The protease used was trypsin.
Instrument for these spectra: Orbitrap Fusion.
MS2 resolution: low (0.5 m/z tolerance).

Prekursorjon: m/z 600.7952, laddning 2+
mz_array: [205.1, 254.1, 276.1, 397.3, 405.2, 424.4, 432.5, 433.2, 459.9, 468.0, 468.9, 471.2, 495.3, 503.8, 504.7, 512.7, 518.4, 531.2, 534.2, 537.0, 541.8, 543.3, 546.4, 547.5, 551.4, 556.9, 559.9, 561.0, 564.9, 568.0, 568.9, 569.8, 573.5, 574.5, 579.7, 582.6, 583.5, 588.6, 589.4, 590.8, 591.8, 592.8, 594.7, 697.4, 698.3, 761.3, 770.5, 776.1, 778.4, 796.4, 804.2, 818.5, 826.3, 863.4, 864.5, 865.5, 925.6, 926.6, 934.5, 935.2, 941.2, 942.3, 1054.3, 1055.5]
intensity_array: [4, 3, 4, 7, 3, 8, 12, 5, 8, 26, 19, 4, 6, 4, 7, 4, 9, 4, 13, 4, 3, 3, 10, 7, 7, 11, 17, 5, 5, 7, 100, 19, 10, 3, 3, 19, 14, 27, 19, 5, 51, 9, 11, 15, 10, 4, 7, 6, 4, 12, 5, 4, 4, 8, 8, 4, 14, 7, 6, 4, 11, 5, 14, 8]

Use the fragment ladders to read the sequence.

The precursor m/z of 600.7952 at charge 2+ translates to a neutral mass of 1199.576 Da.

Start at 19.018 (water plus a proton) and follow the y series from the C-terminus:
y ion 397.3: +378.3 = an unassigned stretch
y ion 534.2: +136.9 = H
y ion 697.4: +163.2 = Y
y ion 796.4: +99.0 = V
y ion 925.6: +129.2 = E
The gap from the last y ion to the whole peptide (MH+) is 275.0, which corresponds to possibly C(+57.02) + D, or F + K/Q, or K/Q + M(+15.99) (order not shown)

b series, N-terminal end first, starting from the mass of a proton (1.007):
b2 205.1: +204.1 = possibly F + G, or G + M(+15.99) (order not shown)
b3 276.1: +71.0 = A
b4 405.2: +129.1 = E
b ion 804.2: +399.0 = an unassigned stretch
b ion 941.2: +137.0 = H
b ion 1054.3: +113.1 = L/I
Last b ion to whole peptide (MH+, less water): 128.3 = K/Q

Putting the steps together: <gap 204.1>AEVYHHL(K/Q). This is not a full sequence. Read L as L or I.

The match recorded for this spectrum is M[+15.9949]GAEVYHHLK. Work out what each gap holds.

The gap of 204.1 is M[+15.9949]G, calculated 204.057.
Calculated mass 1199.576 Da; observed 1199.576 Da.

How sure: secure, 99%
Ions assigned: 591.8 (precursor-H2O 2+), 697.4 (y5), 1054.3 (b9), 925.6 (y7), 534.2 (y4), 796.4 (y6), 941.2 (b8), 397.3 (y3), 926.6 (y7 isotope), 804.2 (b7), 942.3 (b8 isotope), 778.4 (y6-H2O), 205.1 (b2), 276.1 (b3), 405.2 (b4)